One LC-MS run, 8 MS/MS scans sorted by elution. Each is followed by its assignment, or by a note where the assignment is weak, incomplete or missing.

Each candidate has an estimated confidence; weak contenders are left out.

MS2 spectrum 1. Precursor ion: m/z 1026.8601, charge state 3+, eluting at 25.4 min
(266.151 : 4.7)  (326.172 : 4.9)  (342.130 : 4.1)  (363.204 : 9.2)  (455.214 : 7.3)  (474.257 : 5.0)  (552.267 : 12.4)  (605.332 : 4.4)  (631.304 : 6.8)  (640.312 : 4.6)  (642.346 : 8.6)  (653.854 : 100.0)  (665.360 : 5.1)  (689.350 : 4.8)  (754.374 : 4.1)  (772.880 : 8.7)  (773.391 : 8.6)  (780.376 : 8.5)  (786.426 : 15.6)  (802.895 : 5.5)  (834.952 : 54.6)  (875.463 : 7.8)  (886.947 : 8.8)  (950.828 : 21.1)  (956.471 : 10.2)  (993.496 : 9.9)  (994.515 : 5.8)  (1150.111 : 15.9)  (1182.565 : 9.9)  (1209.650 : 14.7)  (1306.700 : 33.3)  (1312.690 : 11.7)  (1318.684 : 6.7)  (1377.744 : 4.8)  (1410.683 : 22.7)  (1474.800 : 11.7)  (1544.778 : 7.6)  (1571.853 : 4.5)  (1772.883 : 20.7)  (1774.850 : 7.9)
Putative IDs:
  LDPEPLDPKEFEPPPAPPAAEAKPAPETK (90%)
Molecular formula: C141H216N32O45
Peak assignments:
(266.151 : 4.7) [PPA internal]  (326.172 : 4.9) [b(3)]  (342.130 : 4.1) [DPE internal]  (363.204 : 9.2) [PPPA internal]  (455.214 : 7.3) [b(4)]  (474.257 : 5.0) [y(4)]  (552.267 : 12.4) [b(5)]  (605.332 : 4.4) [y(12)(2+)]  (631.304 : 6.8) [?]  (640.312 : 4.6) [?]  (642.346 : 8.6) [y(6)]  (653.854 : 100.0) [y(13)(2+)]  (665.360 : 5.1) [b(6)]  (689.350 : 4.8) [?]  (754.374 : 4.1) [b(13)(2+)]  (772.880 : 8.7) [?]  (773.391 : 8.6) [?]  (780.376 : 8.5) [b(7)]  (786.426 : 15.6) [y(16)(2+)]  (802.895 : 5.5) [b(14)(2+)]  (834.952 : 54.6) [y(17)(2+)]  (875.463 : 7.8) [?]  (886.947 : 8.8) [b(16)(2+)]  (950.828 : 21.1) [y(27)(3+)]  (956.471 : 10.2) [?]  (993.496 : 9.9) [?]  (994.515 : 5.8) [?]  (1150.111 : 15.9) [y(22)(2+)]  (1182.565 : 9.9) [?]  (1209.650 : 14.7) [y(12)]  (1306.700 : 33.3) [y(13)]  (1312.690 : 11.7) [y(25)(2+)]  (1318.684 : 6.7) [?]  (1377.744 : 4.8) [y(14)]  (1410.683 : 22.7) [b(12)]  (1474.800 : 11.7) [y(15)]  (1544.778 : 7.6) [?]  (1571.853 : 4.5) [y(16)]  (1772.883 : 20.7) [b(16)]  (1774.850 : 7.9) [?]

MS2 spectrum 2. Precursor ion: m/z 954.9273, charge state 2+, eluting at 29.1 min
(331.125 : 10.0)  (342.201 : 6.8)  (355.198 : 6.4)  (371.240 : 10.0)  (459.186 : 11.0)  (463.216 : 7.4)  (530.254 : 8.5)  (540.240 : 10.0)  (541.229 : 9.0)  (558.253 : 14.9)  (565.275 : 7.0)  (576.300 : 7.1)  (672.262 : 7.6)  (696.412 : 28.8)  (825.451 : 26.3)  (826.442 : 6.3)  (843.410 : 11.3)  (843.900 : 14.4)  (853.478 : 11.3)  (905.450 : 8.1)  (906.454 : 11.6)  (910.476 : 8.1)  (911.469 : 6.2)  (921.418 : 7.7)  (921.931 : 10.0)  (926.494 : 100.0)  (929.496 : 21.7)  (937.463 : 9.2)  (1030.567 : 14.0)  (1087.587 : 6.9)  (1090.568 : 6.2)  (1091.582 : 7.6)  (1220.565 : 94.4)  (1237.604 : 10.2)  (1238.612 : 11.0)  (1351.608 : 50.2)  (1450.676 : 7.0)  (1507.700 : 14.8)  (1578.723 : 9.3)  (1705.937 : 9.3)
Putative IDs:
  NSEAGVMPGEQLMTEMGK (90%)
Molecular formula: C77H129N21O29S3
Peak assignments:
(331.125 : 10.0) [b(3)]  (342.201 : 6.8) [?]  (355.198 : 6.4) [?]  (371.240 : 10.0) [?]  (459.186 : 11.0) [b(5)]  (463.216 : 7.4) [?]  (530.254 : 8.5) [a(6)]  (540.240 : 10.0) [b(6)-H2O]  (541.229 : 9.0) [b(6)-NH3]  (558.253 : 14.9) [b(6)]  (565.275 : 7.0) [y(5)]  (576.300 : 7.1) [?]  (672.262 : 7.6) [b(7)-NH3]  (696.412 : 28.8) [?]  (825.451 : 26.3) [?]  (826.442 : 6.3) [?]  (843.410 : 11.3) [?]  (843.900 : 14.4) [?]  (853.478 : 11.3) [?]  (905.450 : 8.1) [?]  (906.454 : 11.6) [?]  (910.476 : 8.1) [?]  (911.469 : 6.2) [?]  (921.418 : 7.7) [?]  (921.931 : 10.0) [?]  (926.494 : 100.0) [?]  (929.496 : 21.7) [?]  (937.463 : 9.2) [y(8)]  (1030.567 : 14.0) [?]  (1087.587 : 6.9) [?]  (1090.568 : 6.2) [?]  (1091.582 : 7.6) [?]  (1220.565 : 94.4) [y(11)]  (1237.604 : 10.2) [?]  (1238.612 : 11.0) [?]  (1351.608 : 50.2) [y(12)]  (1450.676 : 7.0) [y(13)]  (1507.700 : 14.8) [y(14)]  (1578.723 : 9.3) [y(15)]  (1705.937 : 9.3) [?]

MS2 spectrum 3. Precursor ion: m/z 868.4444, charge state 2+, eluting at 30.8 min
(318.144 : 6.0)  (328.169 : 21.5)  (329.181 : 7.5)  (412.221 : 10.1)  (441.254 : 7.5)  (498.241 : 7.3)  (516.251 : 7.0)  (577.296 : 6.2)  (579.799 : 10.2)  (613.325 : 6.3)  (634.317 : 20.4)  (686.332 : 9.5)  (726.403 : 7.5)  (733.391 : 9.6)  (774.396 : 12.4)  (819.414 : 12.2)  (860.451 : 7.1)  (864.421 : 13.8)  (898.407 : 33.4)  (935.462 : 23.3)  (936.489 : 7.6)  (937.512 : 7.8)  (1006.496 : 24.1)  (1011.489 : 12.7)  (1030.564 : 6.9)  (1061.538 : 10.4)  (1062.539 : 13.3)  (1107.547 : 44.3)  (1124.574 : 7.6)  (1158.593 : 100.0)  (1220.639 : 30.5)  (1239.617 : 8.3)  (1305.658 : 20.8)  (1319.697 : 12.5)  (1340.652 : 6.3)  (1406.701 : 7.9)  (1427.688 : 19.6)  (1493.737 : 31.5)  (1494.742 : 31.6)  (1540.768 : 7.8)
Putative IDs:
  STPMVITAAMVGAETTR (90%)
Molecular formula: C72H126N20O25S2
Peak assignments:
(318.144 : 6.0) [?]  (328.169 : 21.5) [PMV internal]  (329.181 : 7.5) [?]  (412.221 : 10.1) [?]  (441.254 : 7.5) [PMVI internal]  (498.241 : 7.3) [b(5)-H2O]  (516.251 : 7.0) [b(5)]  (577.296 : 6.2) [y(5)]  (579.799 : 10.2) [?]  (613.325 : 6.3) [?]  (634.317 : 20.4) [y(6)]  (686.332 : 9.5) [?]  (726.403 : 7.5) [?]  (733.391 : 9.6) [y(7)]  (774.396 : 12.4) [y(15)(2+)]  (819.414 : 12.2) [?]  (860.451 : 7.1) [?]  (864.421 : 13.8) [y(8)]  (898.407 : 33.4) [?]  (935.462 : 23.3) [y(9)]  (936.489 : 7.6) [?]  (937.512 : 7.8) [?]  (1006.496 : 24.1) [y(10)]  (1011.489 : 12.7) [?]  (1030.564 : 6.9) [?]  (1061.538 : 10.4) [?]  (1062.539 : 13.3) [?]  (1107.547 : 44.3) [y(11)]  (1124.574 : 7.6) [?]  (1158.593 : 100.0) [?]  (1220.639 : 30.5) [y(12)]  (1239.617 : 8.3) [?]  (1305.658 : 20.8) [?]  (1319.697 : 12.5) [y(13)]  (1340.652 : 6.3) [?]  (1406.701 : 7.9) [?]  (1427.688 : 19.6) [?]  (1493.737 : 31.5) [?]  (1494.742 : 31.6) [?]  (1540.768 : 7.8) [?]
Further peaks fit a co-eluting peptide: VPISTDIIPDMGPEPR/2 at m/z 868.95, with y(6) at 686.33, b(7) at 726.40, y(8) at 898.41, y(9) at 1011.49, y(10) at 1124.57, y(12) at 1340.65, y(13) at 1427.69, y(14) at 1540.77

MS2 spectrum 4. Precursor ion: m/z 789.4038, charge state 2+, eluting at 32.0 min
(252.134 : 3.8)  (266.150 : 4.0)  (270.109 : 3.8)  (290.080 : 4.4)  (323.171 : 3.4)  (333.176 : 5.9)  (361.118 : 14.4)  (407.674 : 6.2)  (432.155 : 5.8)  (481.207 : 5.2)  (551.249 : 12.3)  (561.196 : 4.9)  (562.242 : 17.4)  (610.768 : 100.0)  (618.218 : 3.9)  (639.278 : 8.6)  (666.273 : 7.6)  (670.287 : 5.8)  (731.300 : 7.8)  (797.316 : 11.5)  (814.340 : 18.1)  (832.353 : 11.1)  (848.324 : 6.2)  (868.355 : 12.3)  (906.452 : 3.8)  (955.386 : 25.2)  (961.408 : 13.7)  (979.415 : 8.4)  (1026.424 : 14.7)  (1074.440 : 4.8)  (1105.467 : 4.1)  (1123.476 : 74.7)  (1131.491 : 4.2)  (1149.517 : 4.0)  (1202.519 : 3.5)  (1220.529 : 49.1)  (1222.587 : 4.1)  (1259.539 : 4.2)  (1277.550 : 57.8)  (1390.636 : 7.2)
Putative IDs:
  IEISTQGLLMEGMR (60%)
  something unlisted (40%)
Peak assignments:
(252.134 : 3.8) [?]  (266.150 : 4.0) [?]  (270.109 : 3.8) [?]  (290.080 : 4.4) [?]  (323.171 : 3.4) [?]  (333.176 : 5.9) [?]  (361.118 : 14.4) [?]  (407.674 : 6.2) [?]  (432.155 : 5.8) [?]  (481.207 : 5.2) [?]  (551.249 : 12.3) [?]  (561.196 : 4.9) [?]  (562.242 : 17.4) [?]  (610.768 : 100.0) [?]  (618.218 : 3.9) [?]  (639.278 : 8.6) [?]  (666.273 : 7.6) [?]  (670.287 : 5.8) [?]  (731.300 : 7.8) [?]  (797.316 : 11.5) [?]  (814.340 : 18.1) [?]  (832.353 : 11.1) [?]  (848.324 : 6.2) [?]  (868.355 : 12.3) [?]  (906.452 : 3.8) [y(8)]  (955.386 : 25.2) [?]  (961.408 : 13.7) [?]  (979.415 : 8.4) [?]  (1026.424 : 14.7) [?]  (1074.440 : 4.8) [?]  (1105.467 : 4.1) [?]  (1123.476 : 74.7) [?]  (1131.491 : 4.2) [?]  (1149.517 : 4.0) [?]  (1202.519 : 3.5) [?]  (1220.529 : 49.1) [?]  (1222.587 : 4.1) [y(11)]  (1259.539 : 4.2) [?]  (1277.550 : 57.8) [?]  (1390.636 : 7.2) [?]
Further peaks fit a co-eluting peptide: AC(cam)EAEGLTFIGPPASAMDSMGEK/3 at m/z 790.35, with y(3) at 333.18, b(3) at 361.12, b(4) at 432.16, y(5) at 551.25, b(5) at 561.20, b(6) at 618.22, y(6) at 666.27, b(7) at 731.30, y(7) at 797.32, b(8) at 832.35, y(8) at 868.36, y(9) at 955.39, b(9) at 979.42, y(10) at 1026.42, y(11) at 1123.48, b(11) at 1149.52, y(12) at 1220.53, y(13) at 1277.55, y(14) at 1390.64

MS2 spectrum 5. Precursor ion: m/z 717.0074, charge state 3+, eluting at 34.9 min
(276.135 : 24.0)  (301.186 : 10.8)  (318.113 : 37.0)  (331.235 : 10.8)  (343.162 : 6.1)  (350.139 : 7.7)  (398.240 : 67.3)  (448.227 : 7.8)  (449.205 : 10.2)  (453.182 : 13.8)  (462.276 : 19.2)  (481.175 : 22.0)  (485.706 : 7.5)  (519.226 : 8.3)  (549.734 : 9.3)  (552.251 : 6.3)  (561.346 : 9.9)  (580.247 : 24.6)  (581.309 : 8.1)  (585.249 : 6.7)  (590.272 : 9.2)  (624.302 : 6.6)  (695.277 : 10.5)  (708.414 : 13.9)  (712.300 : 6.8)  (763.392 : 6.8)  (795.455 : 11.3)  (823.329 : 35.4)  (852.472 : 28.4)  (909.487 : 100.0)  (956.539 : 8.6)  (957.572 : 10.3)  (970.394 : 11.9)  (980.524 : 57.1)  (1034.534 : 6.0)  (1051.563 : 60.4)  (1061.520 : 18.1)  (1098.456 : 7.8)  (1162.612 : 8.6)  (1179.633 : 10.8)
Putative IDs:
  MDAYVDQFQAAGGSFVMLAK (99%)
Molecular formula: C96H145N23O29S2
Peak assignments:
(276.135 : 24.0) [QF internal]  (301.186 : 10.8) [?]  (318.113 : 37.0) [b(3)]  (331.235 : 10.8) [y(3)]  (343.162 : 6.1) [VDQ internal]  (350.139 : 7.7) [DAY internal]  (398.240 : 67.3) [?]  (448.227 : 7.8) [?]  (449.205 : 10.2) [DAYV internal]  (453.182 : 13.8) [a(4)]  (462.276 : 19.2) [y(4)]  (481.175 : 22.0) [b(4)]  (485.706 : 7.5) [?]  (519.226 : 8.3) [?]  (549.734 : 9.3) [?]  (552.251 : 6.3) [a(5)]  (561.346 : 9.9) [y(5)]  (580.247 : 24.6) [b(5)]  (581.309 : 8.1) [y(12)-H2O(2+)]  (585.249 : 6.7) [?]  (590.272 : 9.2) [?]  (624.302 : 6.6) [?]  (695.277 : 10.5) [b(6)]  (708.414 : 13.9) [y(6)]  (712.300 : 6.8) [?]  (763.392 : 6.8) [?]  (795.455 : 11.3) [y(7)]  (823.329 : 35.4) [b(7)]  (852.472 : 28.4) [y(8)]  (909.487 : 100.0) [y(9)]  (956.539 : 8.6) [?]  (957.572 : 10.3) [?]  (970.394 : 11.9) [b(8)]  (980.524 : 57.1) [y(10)]  (1034.534 : 6.0) [y(11)-NH3]  (1051.563 : 60.4) [y(11)]  (1061.520 : 18.1) [?]  (1098.456 : 7.8) [b(9)]  (1162.612 : 8.6) [y(12)-NH3]  (1179.633 : 10.8) [y(12)]

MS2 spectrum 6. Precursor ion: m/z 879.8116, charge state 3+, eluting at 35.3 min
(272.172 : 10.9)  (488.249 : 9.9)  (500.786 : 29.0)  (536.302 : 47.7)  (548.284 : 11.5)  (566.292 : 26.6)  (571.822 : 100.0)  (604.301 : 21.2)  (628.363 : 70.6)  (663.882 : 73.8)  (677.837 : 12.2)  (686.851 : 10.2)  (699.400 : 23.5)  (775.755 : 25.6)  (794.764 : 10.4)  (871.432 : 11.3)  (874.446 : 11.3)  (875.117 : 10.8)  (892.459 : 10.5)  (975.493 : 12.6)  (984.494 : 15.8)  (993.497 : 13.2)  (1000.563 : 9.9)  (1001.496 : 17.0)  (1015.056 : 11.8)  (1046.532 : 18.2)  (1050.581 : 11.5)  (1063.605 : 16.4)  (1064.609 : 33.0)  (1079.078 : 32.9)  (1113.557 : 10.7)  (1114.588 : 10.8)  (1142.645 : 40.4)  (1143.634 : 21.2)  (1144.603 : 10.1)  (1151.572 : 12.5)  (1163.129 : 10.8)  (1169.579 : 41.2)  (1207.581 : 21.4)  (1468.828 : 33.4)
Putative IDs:
  RMTGLLTQVAALAAAPAPAQTPASATAS (90%)
Molecular formula: C113H193N33O37S
Peak assignments:
(272.172 : 10.9) [?]  (488.249 : 9.9) [?]  (500.786 : 29.0) [b(9)(2+)]  (536.302 : 47.7) [b(10)(2+)]  (548.284 : 11.5) [?]  (566.292 : 26.6) [PAPAQT internal]  (571.822 : 100.0) [b(11)(2+)]  (604.301 : 21.2) [y(7)]  (628.363 : 70.6) [b(12)(2+)]  (663.882 : 73.8) [b(13)(2+)]  (677.837 : 12.2) [?]  (686.851 : 10.2) [?]  (699.400 : 23.5) [b(14)(2+)]  (775.755 : 25.6) [?]  (794.764 : 10.4) [?]  (871.432 : 11.3) [?]  (874.446 : 11.3) [?]  (875.117 : 10.8) [?]  (892.459 : 10.5) [?]  (975.493 : 12.6) [?]  (984.494 : 15.8) [?]  (993.497 : 13.2) [?]  (1000.563 : 9.9) [b(9)]  (1001.496 : 17.0) [y(11)]  (1015.056 : 11.8) [?]  (1046.532 : 18.2) [?]  (1050.581 : 11.5) [?]  (1063.605 : 16.4) [?]  (1064.609 : 33.0) [?]  (1079.078 : 32.9) [?]  (1113.557 : 10.7) [?]  (1114.588 : 10.8) [?]  (1142.645 : 40.4) [b(11)]  (1143.634 : 21.2) [?]  (1144.603 : 10.1) [?]  (1151.572 : 12.5) [y(13)-H2O]  (1163.129 : 10.8) [?]  (1169.579 : 41.2) [y(13)]  (1207.581 : 21.4) [?]  (1468.828 : 33.4) [b(15)]

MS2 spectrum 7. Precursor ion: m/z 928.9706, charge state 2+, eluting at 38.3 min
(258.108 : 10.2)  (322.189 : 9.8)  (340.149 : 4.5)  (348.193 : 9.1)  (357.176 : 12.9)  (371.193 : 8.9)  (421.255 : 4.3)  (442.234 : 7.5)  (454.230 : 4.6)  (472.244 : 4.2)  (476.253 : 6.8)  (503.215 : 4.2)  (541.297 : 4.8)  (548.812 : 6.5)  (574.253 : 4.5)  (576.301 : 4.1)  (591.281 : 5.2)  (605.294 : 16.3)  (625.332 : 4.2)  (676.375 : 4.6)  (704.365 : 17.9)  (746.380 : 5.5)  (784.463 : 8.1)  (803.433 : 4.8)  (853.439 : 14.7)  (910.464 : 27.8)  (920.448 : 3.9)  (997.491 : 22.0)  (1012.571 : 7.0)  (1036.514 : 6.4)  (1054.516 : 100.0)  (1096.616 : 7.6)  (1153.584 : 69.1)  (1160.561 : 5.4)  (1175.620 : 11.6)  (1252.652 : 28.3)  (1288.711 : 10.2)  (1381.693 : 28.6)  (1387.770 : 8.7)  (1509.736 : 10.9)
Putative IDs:
  YAIQEVVGSGPMGFVFR (99%)
Molecular formula: C86H129N21O23S
Peak assignments:
(258.108 : 10.2) [QE internal]  (322.189 : 9.8) [y(2)]  (340.149 : 4.5) [?]  (348.193 : 9.1) [b(3)]  (357.176 : 12.9) [QEV internal]  (371.193 : 8.9) [IQE internal]  (421.255 : 4.3) [y(3)]  (442.234 : 7.5) [AIQE internal]  (454.230 : 4.6) [?]  (472.244 : 4.2) [?]  (476.253 : 6.8) [b(4)]  (503.215 : 4.2) [?]  (541.297 : 4.8) [?]  (548.812 : 6.5) [?]  (574.253 : 4.5) [?]  (576.301 : 4.1) [?]  (591.281 : 5.2) [?]  (605.294 : 16.3) [b(5)]  (625.332 : 4.2) [?]  (676.375 : 4.6) [?]  (704.365 : 17.9) [b(6)]  (746.380 : 5.5) [y(14)-H2O(2+)]  (784.463 : 8.1) [?]  (803.433 : 4.8) [b(7)]  (853.439 : 14.7) [y(7)]  (910.464 : 27.8) [y(8)]  (920.448 : 3.9) [precursor-NH3(2+)]  (997.491 : 22.0) [y(9)]  (1012.571 : 7.0) [?]  (1036.514 : 6.4) [y(10)-H2O]  (1054.516 : 100.0) [y(10)]  (1096.616 : 7.6) [?]  (1153.584 : 69.1) [y(11)]  (1160.561 : 5.4) [?]  (1175.620 : 11.6) [?]  (1252.652 : 28.3) [y(12)]  (1288.711 : 10.2) [?]  (1381.693 : 28.6) [y(13)]  (1387.770 : 8.7) [?]  (1509.736 : 10.9) [y(14)]

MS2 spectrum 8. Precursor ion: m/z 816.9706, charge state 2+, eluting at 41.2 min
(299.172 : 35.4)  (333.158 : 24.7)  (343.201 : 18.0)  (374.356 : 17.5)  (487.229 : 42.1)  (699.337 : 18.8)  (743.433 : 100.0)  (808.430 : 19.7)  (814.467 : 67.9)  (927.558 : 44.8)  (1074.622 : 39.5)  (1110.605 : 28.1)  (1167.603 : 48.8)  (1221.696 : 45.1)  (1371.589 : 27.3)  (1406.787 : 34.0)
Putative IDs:
  LLGGAFFLAPGILSEK (90%)
Molecular formula: C79H125N17O20
Peak assignments:
(299.172 : 35.4) [LGGA internal]  (333.158 : 24.7) [GGAF internal]  (343.201 : 18.0) [?]  (374.356 : 17.5) [?]  (487.229 : 42.1) [?]  (699.337 : 18.8) [?]  (743.433 : 100.0) [y(7)]  (808.430 : 19.7) [?]  (814.467 : 67.9) [y(8)]  (927.558 : 44.8) [y(9)]  (1074.622 : 39.5) [y(10)]  (1110.605 : 28.1) [?]  (1167.603 : 48.8) [?]  (1221.696 : 45.1) [y(11)]  (1371.589 : 27.3) [?]  (1406.787 : 34.0) [y(14)]

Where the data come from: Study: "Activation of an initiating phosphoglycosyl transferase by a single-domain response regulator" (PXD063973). Organism of origin: Myxococcus xanthus DK 1622. Proteolysis was carried out with trypsin. Fragment spectra were generated by HCD and measured on Orbitrap Exploris 480.